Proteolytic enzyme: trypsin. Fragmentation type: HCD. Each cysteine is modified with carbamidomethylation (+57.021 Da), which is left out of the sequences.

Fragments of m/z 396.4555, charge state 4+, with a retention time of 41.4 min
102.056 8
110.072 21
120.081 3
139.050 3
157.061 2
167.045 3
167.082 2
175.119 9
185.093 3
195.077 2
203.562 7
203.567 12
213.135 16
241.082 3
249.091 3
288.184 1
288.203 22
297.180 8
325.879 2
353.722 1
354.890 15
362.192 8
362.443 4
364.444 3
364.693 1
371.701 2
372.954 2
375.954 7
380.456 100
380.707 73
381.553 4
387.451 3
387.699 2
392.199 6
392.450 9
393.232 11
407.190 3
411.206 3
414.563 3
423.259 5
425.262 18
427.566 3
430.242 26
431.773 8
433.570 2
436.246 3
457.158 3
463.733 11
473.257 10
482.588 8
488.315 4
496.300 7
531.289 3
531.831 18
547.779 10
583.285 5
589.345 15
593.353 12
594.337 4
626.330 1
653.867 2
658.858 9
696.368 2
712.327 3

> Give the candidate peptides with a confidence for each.
M(ox)EEDSIRLPAHLR (prob. 0.99)

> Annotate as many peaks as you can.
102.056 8 E immonium
110.072 21 H immonium
120.081 3 unassigned
139.050 3 unassigned
157.061 2 unassigned
167.045 3 unassigned
167.082 2 unassigned
175.119 9 y1
185.093 3 unassigned
195.077 2 unassigned
203.562 7 unassigned
203.567 12 unassigned
213.135 16 y3^2
241.082 3 unassigned
249.091 3 a2
288.184 1 y7^3
288.203 22 y2
297.180 8 y5^2
325.879 2 y8^3
353.722 1 y6^2
354.890 15 y9^3
362.192 8 unassigned
362.443 4 unassigned
364.444 3 unassigned
364.693 1 unassigned
371.701 2 unassigned
372.954 2 unassigned
375.954 7 unassigned
380.456 100 p-CH4SO^4
380.707 73 p-CH4SO^4 13C
381.553 4 unassigned
387.451 3 unassigned
387.699 2 unassigned
392.199 6 p-NH3^4
392.450 9 p-NH3^4 13C
393.232 11 y10^3
407.190 3 unassigned
411.206 3 unassigned
414.563 3 unassigned
423.259 5 y7-NH3^2
425.262 18 y3
427.566 3 unassigned
430.242 26 unassigned
431.773 8 y7^2
433.570 2 unassigned
436.246 3 y11^3
457.158 3 b4-CH4SO
463.733 11 unassigned
473.257 10 unassigned
482.588 8 unassigned
488.315 4 y8^2
496.300 7 y4
531.289 3 unassigned
531.831 18 y9^2
547.779 10 unassigned
583.285 5 unassigned
589.345 15 y10^2
593.353 12 y5
594.337 4 unassigned
626.330 1 unassigned
653.867 2 y11^2
658.858 9 unassigned
696.368 2 unassigned
712.327 3 unassigned

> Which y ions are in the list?
y1, y2, y3, y4, y5, y6, y7, y8, y9, y10 and y11.

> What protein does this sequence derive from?
Transcription factor ETV6 (ETV6, P41212), residues 43 to 55.